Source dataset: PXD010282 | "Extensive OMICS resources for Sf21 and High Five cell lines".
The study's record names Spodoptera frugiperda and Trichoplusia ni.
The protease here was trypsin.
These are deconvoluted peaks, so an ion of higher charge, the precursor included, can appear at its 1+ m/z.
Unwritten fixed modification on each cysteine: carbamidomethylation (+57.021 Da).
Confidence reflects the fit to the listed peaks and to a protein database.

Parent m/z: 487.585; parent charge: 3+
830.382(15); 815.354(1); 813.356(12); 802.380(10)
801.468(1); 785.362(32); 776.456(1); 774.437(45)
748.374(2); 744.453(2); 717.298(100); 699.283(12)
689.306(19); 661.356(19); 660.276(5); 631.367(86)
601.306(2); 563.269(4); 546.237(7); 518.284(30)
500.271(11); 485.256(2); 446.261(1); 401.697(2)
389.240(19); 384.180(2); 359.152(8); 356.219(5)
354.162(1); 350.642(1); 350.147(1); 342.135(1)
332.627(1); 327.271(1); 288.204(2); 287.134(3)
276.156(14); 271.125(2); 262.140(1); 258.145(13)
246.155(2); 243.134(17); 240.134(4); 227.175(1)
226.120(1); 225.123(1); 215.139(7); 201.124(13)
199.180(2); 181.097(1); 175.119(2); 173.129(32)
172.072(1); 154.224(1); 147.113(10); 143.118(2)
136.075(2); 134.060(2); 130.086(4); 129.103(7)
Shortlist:
#1 MREENGIIEIEK - firm
Formula: C61H105N17O22S | Explained intensity: 68% | Bond coverage: 8 of 11 | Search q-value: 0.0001 | From protein: Glutamine synthetase (LOC113496121, A0A7E5VRZ6) | Position in protein: 291-302 | Organism: Trichoplusia ni
Interpreted peaks:
m/z 717.298: b6
m/z 631.367: y5
m/z 518.284: y4
m/z 689.306: a6
m/z 389.240: y3
m/z 243.134: internal IE
m/z 830.382: b7
m/z 276.156: y2
m/z 258.145: y2-H2O
m/z 699.283: b6-H2O
m/z 813.356: b7-NH3
m/z 500.271: y4-H2O
m/z 147.113: y1
m/z 359.152: b6^2+
m/z 129.103: y1-H2O
m/z 215.139: internal IE-CO
m/z 546.237: b4
m/z 356.219: internal IIE
m/z 660.276: b5
m/z 130.086: y1-NH3
m/z 199.180: internal II-CO
m/z 271.125: b2-NH3
m/z 744.453: y6
m/z 227.175: internal II
m/z 801.468: y7
m/z 350.147: b6-H2O^2+
m/z 350.642: b6-NH3^2+
m/z 225.123: internal IE-H2O
m/z 172.072: internal NG